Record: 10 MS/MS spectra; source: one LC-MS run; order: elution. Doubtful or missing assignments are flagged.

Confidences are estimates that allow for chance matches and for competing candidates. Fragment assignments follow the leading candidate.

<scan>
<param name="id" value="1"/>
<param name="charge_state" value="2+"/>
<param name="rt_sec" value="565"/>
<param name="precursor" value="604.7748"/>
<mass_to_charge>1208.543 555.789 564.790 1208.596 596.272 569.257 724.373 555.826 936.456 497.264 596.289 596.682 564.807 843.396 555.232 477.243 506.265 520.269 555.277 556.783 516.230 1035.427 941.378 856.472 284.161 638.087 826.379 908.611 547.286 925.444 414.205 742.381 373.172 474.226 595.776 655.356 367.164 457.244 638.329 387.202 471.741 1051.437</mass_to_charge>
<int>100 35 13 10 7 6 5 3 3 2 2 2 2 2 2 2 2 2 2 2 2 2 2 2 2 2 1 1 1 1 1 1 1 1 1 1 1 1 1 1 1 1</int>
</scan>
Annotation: y_3 +PDR (387.202), y_8 (941.378), y_10(2+) +PV (569.257), b_7 (655.356), y_8-H3PO4 (843.396), y_9-H3PO4(2+) (471.741), y_10-H3PO4(2+) (520.269), b_7-NH3 (638.329), b_8-H3PO4 (724.373), b_10-H3PO4 (936.456), parent-H3PO4(2+) (555.789), parent-H2O(2+) (595.776), parent-NH3(2+) (596.272), parent (1208.543), PVS internal (284.161)
Leading candidate: APVSGSRS[+79.9663]PDR - high, 95%
Modifications: phosphorylation on S8; Protein match: NF-kappa-B-activating protein (NKAP, Q8N5F7); Species: Homo sapiens

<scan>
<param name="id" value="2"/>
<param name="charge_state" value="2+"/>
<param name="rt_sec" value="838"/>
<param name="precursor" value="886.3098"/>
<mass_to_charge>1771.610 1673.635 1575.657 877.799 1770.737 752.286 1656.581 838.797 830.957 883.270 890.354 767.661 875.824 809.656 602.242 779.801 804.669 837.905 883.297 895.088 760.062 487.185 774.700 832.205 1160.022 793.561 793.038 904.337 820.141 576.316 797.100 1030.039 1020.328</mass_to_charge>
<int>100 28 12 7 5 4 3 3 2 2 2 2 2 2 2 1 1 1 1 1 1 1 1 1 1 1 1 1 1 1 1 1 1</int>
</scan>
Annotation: y_7 (883.270), y_8 +H (1020.328), y_13 (1656.581), b_6 (752.286), y_13-H3PO4(2+) (779.801), parent-NH3(2+) (877.799), parent (1771.610)
Leading candidate: DRDYSDHPSGGS[+79.9663]Y[+79.9663]R - very low, 25%; else DRDYSDHPS[+79.9663]GGSY[+79.9663]R - very low, 20%; else DRDYSDHPS[+79.9663]GGS[+79.9663]YR - very low, 15%
The site of the modification is ambiguous.

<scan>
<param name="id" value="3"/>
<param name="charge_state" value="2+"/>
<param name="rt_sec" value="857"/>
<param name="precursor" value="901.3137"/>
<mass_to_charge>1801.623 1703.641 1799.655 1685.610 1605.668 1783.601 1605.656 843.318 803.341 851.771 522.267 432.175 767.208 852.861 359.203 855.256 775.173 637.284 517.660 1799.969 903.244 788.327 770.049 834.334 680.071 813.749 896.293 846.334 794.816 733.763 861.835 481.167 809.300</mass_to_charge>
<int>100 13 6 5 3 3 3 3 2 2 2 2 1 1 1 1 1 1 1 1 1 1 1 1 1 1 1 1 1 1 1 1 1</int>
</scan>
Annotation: y_3 +PSR (359.203), y_4 +Y (522.267), y_5 +D (637.284), y_11(2+) (733.763), y_13-H3PO4(2+) (794.816), parent (1801.623)
Leading candidate: DYGHSS[+79.9663]S[+79.9663]RDDYPSR - very low, 20%; else DYGHS[+79.9663]SS[+79.9663]RDDYPSR - very low, 20%; else DYGHS[+79.9663]S[+79.9663]SRDDYPSR - very low, 20%; else DY[+79.9663]GHSSS[+79.9663]RDDYPSR - very low, 10%
The site of the modification is ambiguous.

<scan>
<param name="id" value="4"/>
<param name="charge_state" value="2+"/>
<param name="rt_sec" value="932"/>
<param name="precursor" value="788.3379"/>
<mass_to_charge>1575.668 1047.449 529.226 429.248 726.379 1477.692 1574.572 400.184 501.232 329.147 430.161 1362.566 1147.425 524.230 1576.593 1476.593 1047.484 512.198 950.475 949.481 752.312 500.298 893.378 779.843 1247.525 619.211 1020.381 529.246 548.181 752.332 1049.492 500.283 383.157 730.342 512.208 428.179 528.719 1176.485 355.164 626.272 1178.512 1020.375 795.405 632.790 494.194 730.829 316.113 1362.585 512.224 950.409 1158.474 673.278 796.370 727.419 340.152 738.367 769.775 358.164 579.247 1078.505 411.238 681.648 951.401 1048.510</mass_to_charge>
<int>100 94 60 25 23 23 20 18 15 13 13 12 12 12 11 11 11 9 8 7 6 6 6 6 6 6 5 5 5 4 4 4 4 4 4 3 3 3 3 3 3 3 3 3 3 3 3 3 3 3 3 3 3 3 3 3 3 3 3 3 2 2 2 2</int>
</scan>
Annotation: y_4 (429.248), y_5 +A (500.283), y_7 +PE (726.379), y_8 +S[+79.9663] (893.378), y_9 +G (950.409), y_10 +P (1047.449), y_10(2+) (524.230), y_11 +E (1176.485), y_12 +A (1247.525), y_13 +D (1362.566), y_14 +N (1476.593), b_3 +VND (329.147), b_4 +A (400.184), b_5 +E (529.226), b_6 +P (626.272), b_11 (1147.425), y_4-H2O (411.238), y_8-H3PO4 (795.405), y_10-H3PO4 (949.481), y_11-H3PO4 (1078.505), y_11-H2O (1158.474), y_13-H3PO4(2+) (632.790), y_13-NH3(2+) (673.278), b_4-NH3 (383.157), b_5-NH3 (512.198), b_8-H3PO4 (752.312), a_5 (501.232), parent (1575.668), DAE internal (316.113), AEPG internal (355.164), PGS[+79.9663]PEA internal (619.211)
Leading candidate: VNDAEPGS[+79.9663]PEAPQGK - very high, 99%
Modifications: phosphorylation on S8; Protein match: ATP-dependent RNA helicase DDX51 (DDX51, Q8N8A6); Species: Homo sapiens

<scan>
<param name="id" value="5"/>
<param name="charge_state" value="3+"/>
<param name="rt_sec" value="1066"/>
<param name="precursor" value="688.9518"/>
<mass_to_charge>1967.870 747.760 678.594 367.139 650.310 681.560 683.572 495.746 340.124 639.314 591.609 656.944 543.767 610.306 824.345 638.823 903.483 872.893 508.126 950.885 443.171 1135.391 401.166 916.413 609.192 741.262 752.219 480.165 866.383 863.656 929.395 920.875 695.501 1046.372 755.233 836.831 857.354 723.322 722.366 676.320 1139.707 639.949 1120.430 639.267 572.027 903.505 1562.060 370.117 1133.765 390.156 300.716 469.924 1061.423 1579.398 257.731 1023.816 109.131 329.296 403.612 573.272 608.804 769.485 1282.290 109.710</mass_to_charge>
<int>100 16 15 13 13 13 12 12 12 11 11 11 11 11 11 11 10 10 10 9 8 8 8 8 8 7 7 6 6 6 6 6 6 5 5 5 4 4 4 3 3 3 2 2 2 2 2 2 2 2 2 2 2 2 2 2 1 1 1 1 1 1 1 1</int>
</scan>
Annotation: y_6 (676.320), y_8 +VK (903.483), y_16(2+) (920.875), b_3 +HSD (340.124)
Leading candidate: HSDNPS[+79.9663]EEGEVKDDGLEK - low, 60%

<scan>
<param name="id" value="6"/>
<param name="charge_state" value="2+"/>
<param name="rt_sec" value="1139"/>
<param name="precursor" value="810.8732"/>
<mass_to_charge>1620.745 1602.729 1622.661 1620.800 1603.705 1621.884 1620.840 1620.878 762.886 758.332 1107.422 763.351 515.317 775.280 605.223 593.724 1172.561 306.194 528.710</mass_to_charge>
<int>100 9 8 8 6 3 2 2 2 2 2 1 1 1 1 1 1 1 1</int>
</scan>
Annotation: y_5 (515.317), b_9-NH3(2+) (593.724), parent (1620.745)
Leading candidate: NY[+79.9663]TAYRQEPIASK - very low, 25%; else NYTAY[+79.9663]RQEPIASK - very low, 20%; else NYT[+79.9663]AYRQEPIASK - very low, 10%
The site of the modification is ambiguous.

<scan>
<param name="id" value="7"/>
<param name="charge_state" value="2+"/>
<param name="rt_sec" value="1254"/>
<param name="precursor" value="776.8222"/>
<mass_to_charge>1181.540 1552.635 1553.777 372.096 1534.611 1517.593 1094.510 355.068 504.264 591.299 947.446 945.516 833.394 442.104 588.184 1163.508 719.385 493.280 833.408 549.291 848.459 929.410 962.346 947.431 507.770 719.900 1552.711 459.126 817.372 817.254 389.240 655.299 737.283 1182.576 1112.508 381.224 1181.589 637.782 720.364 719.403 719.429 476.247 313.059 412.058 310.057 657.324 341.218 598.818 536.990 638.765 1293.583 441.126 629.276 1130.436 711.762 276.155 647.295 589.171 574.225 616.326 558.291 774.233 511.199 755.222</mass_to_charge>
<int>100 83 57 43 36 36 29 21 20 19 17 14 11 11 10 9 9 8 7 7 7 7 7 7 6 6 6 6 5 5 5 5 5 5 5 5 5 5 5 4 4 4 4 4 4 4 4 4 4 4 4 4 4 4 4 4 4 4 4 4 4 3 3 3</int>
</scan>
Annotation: y_2 +EK (276.155), y_3 +L (389.240), y_4 +D (504.264), y_5 +S (591.299), y_7 +NQ (833.394), y_8 +N (947.446), y_9 +F (1094.510), y_10 +S (1181.540), y_11(2+) +Q (655.299), b_2 +Y[+79.9663]Q (372.096), b_3 +S (459.126), b_7 (962.346), b_2-NH3 (355.068), b_3-NH3 (442.104), b_4-H2O (588.184), b_4-NH3 (589.171), b_6-NH3 (817.254), parent (1552.635)
Leading candidate: Y[+79.9663]QSFNNQSDLEK - very high, 99%
Modifications: phosphorylation on Y1; Protein match: DNA primase small subunit (PRIM1, P49642); Species: Homo sapiens

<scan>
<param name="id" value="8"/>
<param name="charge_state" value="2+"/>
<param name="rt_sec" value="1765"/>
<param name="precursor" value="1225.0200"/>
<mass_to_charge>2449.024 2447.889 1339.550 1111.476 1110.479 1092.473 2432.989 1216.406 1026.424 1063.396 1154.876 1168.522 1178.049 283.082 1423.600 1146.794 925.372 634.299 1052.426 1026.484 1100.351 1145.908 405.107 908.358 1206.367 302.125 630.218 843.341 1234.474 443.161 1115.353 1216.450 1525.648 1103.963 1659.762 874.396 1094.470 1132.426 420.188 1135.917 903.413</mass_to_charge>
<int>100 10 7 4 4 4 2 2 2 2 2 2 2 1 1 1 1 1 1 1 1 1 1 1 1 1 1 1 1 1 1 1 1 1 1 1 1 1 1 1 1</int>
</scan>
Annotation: y_3 +S[+79.9663]TR (443.161), y_9 (1026.424), y_12 +PSE (1339.550), y_14 +SV (1525.648), b_10 (1110.479), b_13 +PSE (1423.600), b_10-H2O (1092.473), parent (2449.024), b_10 isotope (1111.476)
Leading candidate: YLAEDSNMSVPSEPSSPQSS[+79.9663]TR - very low, 35%; else YLAEDSNMSVPSEPSSPQSST[+79.9663]R - very low, 10%; else YLAEDSNMSVPSEPSS[+79.9663]PQSSTR - very low, 5%
The site of the modification is ambiguous.

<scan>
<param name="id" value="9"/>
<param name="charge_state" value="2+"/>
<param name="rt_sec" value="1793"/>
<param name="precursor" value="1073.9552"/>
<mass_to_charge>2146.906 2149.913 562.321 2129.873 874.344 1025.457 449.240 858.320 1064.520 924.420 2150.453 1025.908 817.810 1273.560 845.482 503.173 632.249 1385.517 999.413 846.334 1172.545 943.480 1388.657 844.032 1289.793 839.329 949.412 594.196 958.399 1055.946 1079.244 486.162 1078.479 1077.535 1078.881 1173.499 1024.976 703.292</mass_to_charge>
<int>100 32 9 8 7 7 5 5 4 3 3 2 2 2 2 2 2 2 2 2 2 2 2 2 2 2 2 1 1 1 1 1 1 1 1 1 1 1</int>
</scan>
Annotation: y_4 (449.240), y_5 +L (562.321), y_11 (1273.560), b_5 (503.173), b_8 +EEL (874.344), y_8-H3PO4 (845.482), y_17-H3PO4(2+) (924.420), parent-H3PO4(2+) (1024.976), parent (2146.906)
Leading candidate: NSADDEELTNDS[+79.9663]LTLSQSK - moderate, 70%; else NSADDEELTNDSLT[+79.9663]LSQSK - very low, 10%; else NSADDEELT[+79.9663]NDSLTLSQSK - very low, 5%
The site of the modification is ambiguous.
Protein match: PHD finger protein 14 (PHF14, O94880); Species: Homo sapiens

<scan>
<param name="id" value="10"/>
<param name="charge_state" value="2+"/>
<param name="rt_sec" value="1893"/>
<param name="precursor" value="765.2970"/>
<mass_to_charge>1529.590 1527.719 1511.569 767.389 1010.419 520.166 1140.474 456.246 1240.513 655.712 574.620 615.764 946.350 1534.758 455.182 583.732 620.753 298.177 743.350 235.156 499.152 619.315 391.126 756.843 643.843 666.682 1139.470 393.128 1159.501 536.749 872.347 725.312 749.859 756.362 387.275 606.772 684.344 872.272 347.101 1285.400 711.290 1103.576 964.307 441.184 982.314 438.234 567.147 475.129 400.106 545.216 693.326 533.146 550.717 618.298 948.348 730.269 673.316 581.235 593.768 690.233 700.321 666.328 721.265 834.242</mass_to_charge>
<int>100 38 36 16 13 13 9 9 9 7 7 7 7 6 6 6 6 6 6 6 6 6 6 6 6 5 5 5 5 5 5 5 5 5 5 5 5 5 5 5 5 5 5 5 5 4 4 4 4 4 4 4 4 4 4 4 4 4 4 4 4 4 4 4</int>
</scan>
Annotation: y_7 (767.389), y_8 +Y[+79.9663] (1010.419), y_9 +E (1139.470), y_10 +T (1240.513), y_10(2+) (620.753), b_3 +C[+57.0215]ET (391.126), b_4 +E (520.166), b_6 +Y[+79.9663]A (834.242)
Leading candidate: C[+57.0215]ETEY[+79.9663]AFSLDSK - high, 90%
Modifications: carbamidomethylation on C1 and phosphorylation on Y5; Protein match: Protein TASOR 2 (TASOR2, Q5VWN6); Species: Homo sapiens

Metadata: Sample origin: Homo sapiens. Recorded for this sample: strain: HEK293T; material: cell lysate; extract: TiO2 phosphopeptide enrichment. Proteins were cut into peptides with trypsin.